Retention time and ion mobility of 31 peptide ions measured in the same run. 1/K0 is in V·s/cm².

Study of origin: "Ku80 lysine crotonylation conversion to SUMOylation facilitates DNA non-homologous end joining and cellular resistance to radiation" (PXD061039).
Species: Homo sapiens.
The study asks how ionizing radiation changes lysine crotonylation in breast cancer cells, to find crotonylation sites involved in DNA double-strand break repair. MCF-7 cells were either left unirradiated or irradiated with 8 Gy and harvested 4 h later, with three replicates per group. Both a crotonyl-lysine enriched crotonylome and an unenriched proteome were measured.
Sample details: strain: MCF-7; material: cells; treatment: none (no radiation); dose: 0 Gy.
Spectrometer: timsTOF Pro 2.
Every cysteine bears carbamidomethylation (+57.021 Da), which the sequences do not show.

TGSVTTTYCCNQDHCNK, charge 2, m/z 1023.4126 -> 1/K0 1.193, RT 5.8 min
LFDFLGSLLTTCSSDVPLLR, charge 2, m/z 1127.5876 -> 1/K0 1.297, RT 88.5 min
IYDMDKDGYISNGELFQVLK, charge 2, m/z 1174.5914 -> 1/K0 1.296, RT 66.7 min
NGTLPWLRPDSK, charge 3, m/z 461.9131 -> 1/K0 0.760, RT 30.6 min
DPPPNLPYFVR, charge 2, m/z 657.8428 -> 1/K0 0.941, RT 51.3 min
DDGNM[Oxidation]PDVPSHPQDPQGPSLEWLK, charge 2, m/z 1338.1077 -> 1/K0 1.324, RT 50.2 min
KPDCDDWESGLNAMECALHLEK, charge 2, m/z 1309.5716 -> 1/K0 1.329, RT 67.8 min
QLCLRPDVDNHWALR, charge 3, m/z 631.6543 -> 1/K0 0.903, RT 38.3 min
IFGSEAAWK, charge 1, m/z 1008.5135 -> 1/K0 1.176, RT 28.0 min
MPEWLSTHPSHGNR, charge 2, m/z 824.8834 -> 1/K0 1.079, RT 15.0 min
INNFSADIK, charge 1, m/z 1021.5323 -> 1/K0 1.171, RT 18.4 min
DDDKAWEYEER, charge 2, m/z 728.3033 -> 1/K0 0.989, RT 13.9 min
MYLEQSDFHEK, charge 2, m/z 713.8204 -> 1/K0 1.022, RT 17.4 min
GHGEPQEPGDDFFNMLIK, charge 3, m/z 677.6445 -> 1/K0 0.886, RT 64.4 min
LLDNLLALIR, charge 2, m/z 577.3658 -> 1/K0 0.904, RT 82.0 min
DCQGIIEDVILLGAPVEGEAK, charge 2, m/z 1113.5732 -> 1/K0 1.255, RT 83.5 min
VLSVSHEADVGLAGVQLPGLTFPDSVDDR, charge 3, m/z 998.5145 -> 1/K0 1.035, RT 76.9 min
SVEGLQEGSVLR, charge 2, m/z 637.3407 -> 1/K0 0.936, RT 26.3 min
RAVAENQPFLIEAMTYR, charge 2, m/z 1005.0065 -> 1/K0 1.149, RT 84.2 min
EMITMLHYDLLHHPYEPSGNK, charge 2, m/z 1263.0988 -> 1/K0 1.344, RT 46.4 min
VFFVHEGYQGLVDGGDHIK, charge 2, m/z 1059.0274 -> 1/K0 1.271, RT 41.1 min
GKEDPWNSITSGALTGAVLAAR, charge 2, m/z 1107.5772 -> 1/K0 1.249, RT 66.2 min
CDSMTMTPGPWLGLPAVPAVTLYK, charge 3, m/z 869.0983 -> 1/K0 0.982, RT 84.0 min
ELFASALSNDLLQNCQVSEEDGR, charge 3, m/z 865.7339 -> 1/K0 0.975, RT 68.2 min
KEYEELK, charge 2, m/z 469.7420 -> 1/K0 0.831, RT 6.9 min
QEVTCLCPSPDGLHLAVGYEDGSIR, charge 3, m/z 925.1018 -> 1/K0 0.997, RT 55.8 min
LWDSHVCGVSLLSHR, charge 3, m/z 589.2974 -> 1/K0 0.894, RT 36.7 min
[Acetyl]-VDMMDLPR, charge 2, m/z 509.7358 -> 1/K0 0.837, RT 61.6 min
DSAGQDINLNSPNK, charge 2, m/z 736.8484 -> 1/K0 1.004, RT 37.2 min
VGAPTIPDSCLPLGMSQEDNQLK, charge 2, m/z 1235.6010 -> 1/K0 1.296, RT 59.3 min
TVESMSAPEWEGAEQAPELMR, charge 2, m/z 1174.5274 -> 1/K0 1.249, RT 54.7 min